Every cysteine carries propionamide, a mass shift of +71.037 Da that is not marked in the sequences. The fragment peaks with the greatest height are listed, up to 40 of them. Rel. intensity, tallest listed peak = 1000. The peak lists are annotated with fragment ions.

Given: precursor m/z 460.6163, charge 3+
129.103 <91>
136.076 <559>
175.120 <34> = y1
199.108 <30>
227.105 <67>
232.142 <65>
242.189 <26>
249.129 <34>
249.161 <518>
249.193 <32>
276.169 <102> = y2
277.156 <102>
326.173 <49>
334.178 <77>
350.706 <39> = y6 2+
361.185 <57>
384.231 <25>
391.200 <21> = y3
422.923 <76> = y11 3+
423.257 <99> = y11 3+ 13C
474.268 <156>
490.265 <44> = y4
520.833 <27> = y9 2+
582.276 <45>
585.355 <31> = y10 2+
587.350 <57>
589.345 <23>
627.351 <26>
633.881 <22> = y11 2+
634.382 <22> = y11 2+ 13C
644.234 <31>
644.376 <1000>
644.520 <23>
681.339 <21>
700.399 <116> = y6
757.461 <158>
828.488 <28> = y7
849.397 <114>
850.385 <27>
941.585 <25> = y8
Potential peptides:
  LPEVLKPLVDTR [high]
Elemental formula: C63H110N16O18 | Monoisotopic mass: 1378.8184 Da | Precursor mass error: +6.3 ppm | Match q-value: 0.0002 | Source protein: HD domain-containing protein (SAMN02745219_02159, A0A1M6I0J0) | Location: 12-23 | Neutral mass: 1378.827 Da | Order taken from the database: P7-L8
Apparently also in the isolation window: YLGLLEGR (2+), giving y2 232.142, b2 277.156, b3 334.178, y3 361.185, y4 474.268, y6 644.376, y7 757.461

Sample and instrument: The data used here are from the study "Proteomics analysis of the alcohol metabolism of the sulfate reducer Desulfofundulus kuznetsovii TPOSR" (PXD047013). Sample from Desulfofundulus sp. TPOSR. Experimental condition: strain: TPOSR (DSM 110707); genome: GCF_011393055.1; material: cells; treatment: lactate (20 mM) as electron donor; time: mid-exponential phase. Peptides were produced with trypsin as the protease. Instrument used: Orbitrap Exploris 480. Fragmentation used: HCD.